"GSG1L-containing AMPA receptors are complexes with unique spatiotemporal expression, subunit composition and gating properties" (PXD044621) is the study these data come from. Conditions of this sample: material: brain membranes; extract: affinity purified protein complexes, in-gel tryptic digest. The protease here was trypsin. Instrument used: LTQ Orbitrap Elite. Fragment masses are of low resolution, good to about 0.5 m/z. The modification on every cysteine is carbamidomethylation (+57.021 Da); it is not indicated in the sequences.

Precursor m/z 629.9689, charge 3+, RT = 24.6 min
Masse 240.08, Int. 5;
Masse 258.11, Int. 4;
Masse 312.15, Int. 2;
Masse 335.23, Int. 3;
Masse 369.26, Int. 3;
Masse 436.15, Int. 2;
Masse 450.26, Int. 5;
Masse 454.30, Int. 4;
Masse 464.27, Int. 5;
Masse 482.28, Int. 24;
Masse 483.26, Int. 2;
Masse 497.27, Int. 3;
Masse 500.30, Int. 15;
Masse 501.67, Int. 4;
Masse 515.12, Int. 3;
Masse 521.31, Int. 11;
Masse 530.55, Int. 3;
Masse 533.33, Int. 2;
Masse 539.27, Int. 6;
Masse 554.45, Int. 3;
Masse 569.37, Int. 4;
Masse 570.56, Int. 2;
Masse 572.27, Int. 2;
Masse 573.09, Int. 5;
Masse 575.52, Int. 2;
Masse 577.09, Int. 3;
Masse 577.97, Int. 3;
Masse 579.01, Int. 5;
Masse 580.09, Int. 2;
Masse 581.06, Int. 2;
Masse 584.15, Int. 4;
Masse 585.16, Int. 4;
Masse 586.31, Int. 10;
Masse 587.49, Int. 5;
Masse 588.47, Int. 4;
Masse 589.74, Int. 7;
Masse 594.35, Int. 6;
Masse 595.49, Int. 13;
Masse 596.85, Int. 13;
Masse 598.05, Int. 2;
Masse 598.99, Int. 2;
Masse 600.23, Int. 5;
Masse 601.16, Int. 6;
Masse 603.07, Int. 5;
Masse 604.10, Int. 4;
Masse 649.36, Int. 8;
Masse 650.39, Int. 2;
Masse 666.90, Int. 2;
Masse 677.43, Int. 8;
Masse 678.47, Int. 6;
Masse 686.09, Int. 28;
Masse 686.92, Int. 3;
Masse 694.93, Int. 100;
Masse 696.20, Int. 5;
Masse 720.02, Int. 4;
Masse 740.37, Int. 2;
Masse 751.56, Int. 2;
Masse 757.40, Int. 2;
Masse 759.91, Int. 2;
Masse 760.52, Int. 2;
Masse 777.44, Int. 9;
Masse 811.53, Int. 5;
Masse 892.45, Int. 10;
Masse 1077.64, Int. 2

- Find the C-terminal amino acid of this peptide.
  K, lysine.

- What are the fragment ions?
  * 258.11 = b2
* 335.23 = y3
* 369.26 = b3-18
* 450.26 = y4
* 482.28 = b4-18
* 500.30 = b4
* 521.31 = y5
* 539.27 = y10(2+)
* 596.85 = y11(2+)
* 649.36 = y6
* 650.39 = y6+i
* 686.09 = y13-18(2+)
* 694.93 = y13(2+)
* 720.02 = b13(2+)
* 751.56 = y14(2+)
* 777.44 = y7
* 811.53 = b7
* 892.45 = y8
* 1077.64 = y10

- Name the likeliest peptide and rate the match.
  {"EKEIPVDGQDQQADSTK": "99%"}